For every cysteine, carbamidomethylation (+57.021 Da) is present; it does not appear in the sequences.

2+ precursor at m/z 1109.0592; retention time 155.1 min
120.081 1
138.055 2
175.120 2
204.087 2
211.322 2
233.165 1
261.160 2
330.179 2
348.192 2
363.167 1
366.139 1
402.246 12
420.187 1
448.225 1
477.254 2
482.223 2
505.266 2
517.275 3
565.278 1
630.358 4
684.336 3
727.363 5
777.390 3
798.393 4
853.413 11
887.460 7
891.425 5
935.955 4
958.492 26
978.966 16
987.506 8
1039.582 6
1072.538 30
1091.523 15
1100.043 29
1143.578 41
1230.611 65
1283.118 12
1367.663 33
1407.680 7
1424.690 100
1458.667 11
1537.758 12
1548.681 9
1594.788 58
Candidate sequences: {"FLSFQGLGHSANAQELDQVR": "high"}
Modifications: none; Calculated monoisotopic mass: 2216.0974 Da; Mass error: +2.9 ppm; Matched intensity: 82%
Interpreted peaks:
- y1, 175.120
- y3, 402.246
- y4, 517.275
- y5, 630.358
- y7, 887.460
- y8, 958.492
- y9, 1072.538
- y10, 1143.578
- y11, 1230.611
- y12, 1367.663
- y12(2+), 684.336
- y13, 1424.690
- y14, 1537.758
- y15, 1594.788
- b2, 261.160
- b3, 348.192
- b9, 987.506
- y13-NH3, 1407.680
- y16-NH3(2+), 853.413
- b3-H2O, 330.179
- b4-H2O, 477.254
- a2, 233.165
- parent-H2O(2+), 1100.043
- internal-SFQ, 363.167
- internal-SFQG, 420.187
- imm(F), 120.081

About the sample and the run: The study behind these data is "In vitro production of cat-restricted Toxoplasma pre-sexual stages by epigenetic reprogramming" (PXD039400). Organisms in this study: Homo sapiens and Toxoplasma gondii RH. Conditions of this sample: strain: RH AP2XII-1 mAID / AP2XI-2 mAID; material: infected human foreskin fibroblast cells; genotype: AP2XII-1 and AP2XI-2 conditional double knockdown (auxin-inducible degron); treatment: indole-3-acetic acid (AP2 depletion); time: 48 h; medium: DMEM with 10% fetal bovine serum. Enzyme: trypsin. The data come from Q Exactive HF.